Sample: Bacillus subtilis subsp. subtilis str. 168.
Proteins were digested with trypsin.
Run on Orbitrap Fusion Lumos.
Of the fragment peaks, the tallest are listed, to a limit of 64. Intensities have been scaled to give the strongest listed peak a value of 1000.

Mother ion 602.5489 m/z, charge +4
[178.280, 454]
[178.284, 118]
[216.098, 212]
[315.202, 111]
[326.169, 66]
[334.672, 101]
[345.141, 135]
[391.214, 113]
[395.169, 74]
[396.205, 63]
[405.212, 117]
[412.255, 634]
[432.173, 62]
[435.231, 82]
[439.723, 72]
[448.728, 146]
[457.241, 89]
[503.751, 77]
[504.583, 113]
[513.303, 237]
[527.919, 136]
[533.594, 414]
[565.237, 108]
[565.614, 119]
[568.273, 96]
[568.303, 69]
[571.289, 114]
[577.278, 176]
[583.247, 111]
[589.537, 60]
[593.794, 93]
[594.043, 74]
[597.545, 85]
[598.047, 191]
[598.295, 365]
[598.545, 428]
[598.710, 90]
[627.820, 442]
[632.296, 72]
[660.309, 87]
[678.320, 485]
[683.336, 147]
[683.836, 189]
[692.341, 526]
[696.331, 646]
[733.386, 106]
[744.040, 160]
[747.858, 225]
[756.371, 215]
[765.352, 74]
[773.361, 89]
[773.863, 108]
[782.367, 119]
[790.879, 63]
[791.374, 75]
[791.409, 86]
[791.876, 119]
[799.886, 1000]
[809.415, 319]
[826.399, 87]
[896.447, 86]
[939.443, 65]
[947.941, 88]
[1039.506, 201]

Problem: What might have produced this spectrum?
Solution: EQHTSIISQESKPADNETPPAK (confidence 0.99)

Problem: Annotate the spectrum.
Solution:
int SQ	216.098
y3	315.202
int SQE	345.141
b3	395.169
b7-H2O++	396.205
b7++	405.212
y4	412.255
int SQES	432.173
b8-H2O++	439.723
b8++	448.728
b9-H2O++	503.751
y14+++	504.583
y5	513.303
y15+++	533.594
b5-H2O	565.237
b10-H2O++	568.273
y16+++	571.289
b10++	577.278
b5	583.247
parent-H2O++++	598.047
parent-NH3++++	598.295
parent-NH3++++ isotope	598.545
y12++	627.820
b17+++	632.296
b6-H2O	678.320
y13-H2O++	683.336
y13-H2O++ isotope	683.836
y13++	692.341
b6	696.331
y14-NH3++	747.858
y14++	756.371
y15-H2O++	790.879
y15-NH3++	791.374
b7-H2O	791.409
y15-NH3++ isotope	791.876
y15++	799.886
b7	809.415
b15++	826.399
b8	896.447
b17++	947.941
y10	1039.506

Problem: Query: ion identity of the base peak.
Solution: m/z 799.886 is due to y15++, that is, the last 15 residues (SQESKPADNETPPAK), charge 2+.

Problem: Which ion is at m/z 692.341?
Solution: The peak at m/z 692.341 is y13++: the last 13 residues (ESKPADNETPPAK), charge 2+.

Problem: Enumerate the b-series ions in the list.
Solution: b3, b5, b6, b7, b8, b10, b15 and b17.